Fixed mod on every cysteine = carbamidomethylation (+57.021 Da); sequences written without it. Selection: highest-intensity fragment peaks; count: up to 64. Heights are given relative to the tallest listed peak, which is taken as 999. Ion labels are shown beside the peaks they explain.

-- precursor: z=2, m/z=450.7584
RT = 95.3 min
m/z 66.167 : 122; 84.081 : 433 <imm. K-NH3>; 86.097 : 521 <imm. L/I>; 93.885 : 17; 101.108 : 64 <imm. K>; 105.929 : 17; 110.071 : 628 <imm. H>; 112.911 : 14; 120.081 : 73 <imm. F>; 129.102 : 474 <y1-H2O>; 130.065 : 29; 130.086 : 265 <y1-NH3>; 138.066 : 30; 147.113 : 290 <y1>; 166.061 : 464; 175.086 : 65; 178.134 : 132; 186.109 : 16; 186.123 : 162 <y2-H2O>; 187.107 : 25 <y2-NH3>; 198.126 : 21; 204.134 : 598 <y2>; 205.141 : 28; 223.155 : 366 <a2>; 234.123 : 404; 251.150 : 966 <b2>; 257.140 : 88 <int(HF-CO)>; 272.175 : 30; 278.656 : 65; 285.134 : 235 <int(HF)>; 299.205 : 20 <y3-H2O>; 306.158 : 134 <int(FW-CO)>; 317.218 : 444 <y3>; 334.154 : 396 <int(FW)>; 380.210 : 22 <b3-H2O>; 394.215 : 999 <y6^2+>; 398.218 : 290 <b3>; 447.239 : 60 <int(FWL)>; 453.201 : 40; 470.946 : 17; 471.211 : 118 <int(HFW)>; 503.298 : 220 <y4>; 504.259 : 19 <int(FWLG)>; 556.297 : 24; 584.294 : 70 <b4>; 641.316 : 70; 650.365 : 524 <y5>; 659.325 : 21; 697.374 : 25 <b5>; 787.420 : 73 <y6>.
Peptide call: LHFWLGK
Conf.: confident, 99%
Lower-ranked matches: none
Mods: none
Theoretical neutral mass: 899.5018 Da
Mass error: +0.5 ppm
Intensity explained: 84%
Measured neutral mass: 899.502 Da
Order taken from the database: none

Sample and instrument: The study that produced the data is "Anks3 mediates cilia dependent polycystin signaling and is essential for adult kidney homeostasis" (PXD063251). The biological source of the sample is Mus musculus. The study asks how Anks3 mediates cilia-dependent polycystin signaling in the kidney. Anks3 was immunoprecipitated from primary kidney cell cultures of an inducible Pkd1 conditional mouse line, with (Pkd1 knockout) or without (wild type) in vitro doxycycline induction, three mice each. The Anks3 interactors and phosphorylation changes were compared by label-free proteomics. Sample details: strain: Pkd1 flox/flox; Pax8rtTA; TetOCre; material: primary kidney cell culture; extract: anti-Anks3 immunoprecipitate, 75 kDa gel band. Digest: trypsin. Data were collected on Q Exactive Plus.